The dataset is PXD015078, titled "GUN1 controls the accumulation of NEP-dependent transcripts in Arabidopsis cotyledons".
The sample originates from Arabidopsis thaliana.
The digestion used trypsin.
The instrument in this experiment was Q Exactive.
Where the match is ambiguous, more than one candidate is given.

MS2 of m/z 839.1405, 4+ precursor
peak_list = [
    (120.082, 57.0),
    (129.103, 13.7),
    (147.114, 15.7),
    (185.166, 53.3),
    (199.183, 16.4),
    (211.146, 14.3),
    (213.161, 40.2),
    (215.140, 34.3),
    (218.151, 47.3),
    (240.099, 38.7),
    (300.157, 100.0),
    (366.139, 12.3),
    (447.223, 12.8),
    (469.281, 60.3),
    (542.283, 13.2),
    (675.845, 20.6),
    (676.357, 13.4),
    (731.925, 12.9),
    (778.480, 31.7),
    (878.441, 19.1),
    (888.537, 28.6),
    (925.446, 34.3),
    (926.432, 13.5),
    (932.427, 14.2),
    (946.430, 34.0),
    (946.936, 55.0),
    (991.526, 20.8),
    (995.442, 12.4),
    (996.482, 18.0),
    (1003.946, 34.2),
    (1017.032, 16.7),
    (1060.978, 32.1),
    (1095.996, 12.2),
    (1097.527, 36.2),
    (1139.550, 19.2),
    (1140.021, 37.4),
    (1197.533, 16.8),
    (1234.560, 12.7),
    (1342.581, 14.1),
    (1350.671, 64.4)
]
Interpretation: ADLLEQGSFDSAIDGC(+57.02)HGVFHTASPFFNDAK
Estimated probability: 0.90
Lower-ranked matches: none close
Mods: carbamidomethylation on C16 | Monoisotopic mass: 3352.5095 Da | Error: +7.0 ppm | Bond coverage: 13 of 30 | Measured neutral mass: 3352.533 Da | Order taken from the database: A1-L3, L4-E5, G7-S11, G15-H21, S24-F27, N28-D29
Labelled peaks: 120.082 (Imm-F), 129.103 (y1-18), 147.114 (y1), 218.151 (y2), 300.157 (b3), 447.223 (y4), 542.283 (b5), 925.446 (y8), 946.430 (y17(2+)), 946.936 (y17(2+) isotope), 995.442 (y18-17(2+)), 996.482 (y9), 1003.946 (y18(2+)), 1095.996 (y20(2+)), 1097.527 (y10), 1234.560 (b12), 1342.581 (y25(2+))